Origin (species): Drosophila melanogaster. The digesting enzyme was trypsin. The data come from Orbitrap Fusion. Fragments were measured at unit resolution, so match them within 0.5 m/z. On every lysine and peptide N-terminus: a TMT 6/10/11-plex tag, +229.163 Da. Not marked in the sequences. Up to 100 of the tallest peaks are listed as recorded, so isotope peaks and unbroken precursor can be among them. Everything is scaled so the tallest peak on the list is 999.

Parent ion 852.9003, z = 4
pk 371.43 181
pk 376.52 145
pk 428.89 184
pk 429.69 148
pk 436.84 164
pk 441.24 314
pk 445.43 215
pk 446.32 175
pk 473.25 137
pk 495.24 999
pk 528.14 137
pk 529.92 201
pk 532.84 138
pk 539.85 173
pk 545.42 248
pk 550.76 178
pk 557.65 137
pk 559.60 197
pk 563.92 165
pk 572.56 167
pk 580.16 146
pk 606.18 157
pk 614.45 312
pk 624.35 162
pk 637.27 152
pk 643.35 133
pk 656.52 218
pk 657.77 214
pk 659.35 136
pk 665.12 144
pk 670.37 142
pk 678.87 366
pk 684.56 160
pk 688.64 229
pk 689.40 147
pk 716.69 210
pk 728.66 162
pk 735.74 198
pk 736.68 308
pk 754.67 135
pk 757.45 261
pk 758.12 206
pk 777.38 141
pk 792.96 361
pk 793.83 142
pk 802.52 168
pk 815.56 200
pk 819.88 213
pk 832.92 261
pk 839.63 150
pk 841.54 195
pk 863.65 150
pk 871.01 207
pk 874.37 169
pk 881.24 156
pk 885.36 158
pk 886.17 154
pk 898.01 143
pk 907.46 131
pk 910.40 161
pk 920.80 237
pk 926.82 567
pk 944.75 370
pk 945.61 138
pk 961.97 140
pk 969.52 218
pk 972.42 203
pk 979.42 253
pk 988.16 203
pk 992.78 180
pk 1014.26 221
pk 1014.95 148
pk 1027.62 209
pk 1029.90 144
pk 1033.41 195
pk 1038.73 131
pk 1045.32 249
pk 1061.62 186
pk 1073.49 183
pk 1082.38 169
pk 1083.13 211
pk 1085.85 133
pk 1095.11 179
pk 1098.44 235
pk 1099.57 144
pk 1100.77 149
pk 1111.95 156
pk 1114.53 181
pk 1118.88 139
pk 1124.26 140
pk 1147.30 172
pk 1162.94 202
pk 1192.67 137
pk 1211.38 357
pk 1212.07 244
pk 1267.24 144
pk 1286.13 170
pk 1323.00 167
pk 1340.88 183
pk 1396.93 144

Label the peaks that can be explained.
495.24 [y5++], 371.43 [b5++], 428.89 [b6++ +D], 1098.44 [b8 +LE], 614.45 [b9++ +E], 678.87 [b10++ +E], 736.68 [b11++ +D], 792.96 [b12++ +L], 1211.38 [b18++], 969.52 [b7 or y12++], 1099.57 [b8 M+1]

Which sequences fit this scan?
GFHLGDLEEEDLDT(ph)S(ph)DEEPASKK (0.98)

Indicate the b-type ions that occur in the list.
b5, b6, b8, b9, b10, b11, b12 and b18.